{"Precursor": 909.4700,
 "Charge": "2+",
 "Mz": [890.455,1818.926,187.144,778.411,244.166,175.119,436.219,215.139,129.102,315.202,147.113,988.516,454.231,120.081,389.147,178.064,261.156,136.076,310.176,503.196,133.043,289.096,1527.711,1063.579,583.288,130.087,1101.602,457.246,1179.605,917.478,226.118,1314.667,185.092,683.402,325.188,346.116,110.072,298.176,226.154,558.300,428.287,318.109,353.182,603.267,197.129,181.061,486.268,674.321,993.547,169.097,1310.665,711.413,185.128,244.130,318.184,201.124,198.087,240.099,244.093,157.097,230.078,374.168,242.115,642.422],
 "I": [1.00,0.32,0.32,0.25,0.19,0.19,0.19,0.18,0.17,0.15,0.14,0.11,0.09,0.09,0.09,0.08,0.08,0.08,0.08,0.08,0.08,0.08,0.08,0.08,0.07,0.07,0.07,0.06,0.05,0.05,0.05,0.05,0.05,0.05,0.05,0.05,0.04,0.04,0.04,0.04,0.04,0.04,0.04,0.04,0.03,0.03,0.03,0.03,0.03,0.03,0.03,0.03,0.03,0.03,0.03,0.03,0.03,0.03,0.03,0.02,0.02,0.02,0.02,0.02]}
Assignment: TITTGNELAC(+57.02)DTLIAPK
Reliability: 0.99
PTMs: carbamidomethylation on C10
Precursor error: +0.8 ppm
Bond coverage: 9 of 16
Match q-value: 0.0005
Interpreted peaks:
* 147.113 = y1
* 244.166 = y2
* 315.202 = y3
* 428.287 = y4
* 642.422 = y6
* 917.478 = y8
* 988.516 = y9
* 1101.602 = y10
* 215.139 = b2
* 129.102 = y1-H2O
* 130.087 = y1-NH3
* 226.154 = y2-H2O
* 197.129 = b2-H2O
* 298.176 = b3-H2O
* 187.144 = a2
* 374.168 = internal-TTGN
* 133.043 = imm. C(cam)

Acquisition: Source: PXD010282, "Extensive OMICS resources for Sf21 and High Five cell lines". Species listed for the study: Spodoptera frugiperda and Trichoplusia ni. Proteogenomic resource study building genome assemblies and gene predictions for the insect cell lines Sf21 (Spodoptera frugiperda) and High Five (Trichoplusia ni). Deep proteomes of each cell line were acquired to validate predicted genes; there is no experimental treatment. Sample details: strain: Sf21; material: cells; extract: tryptic peptides, high pH reversed-phase prefractionated; method: MaxQuant Andromeda peak list, HCD FTMS. The peptides result from digestion with trypsin. The peak lists were processed by MaxQuant, which moves fragments of known charge to their 1+ m/z.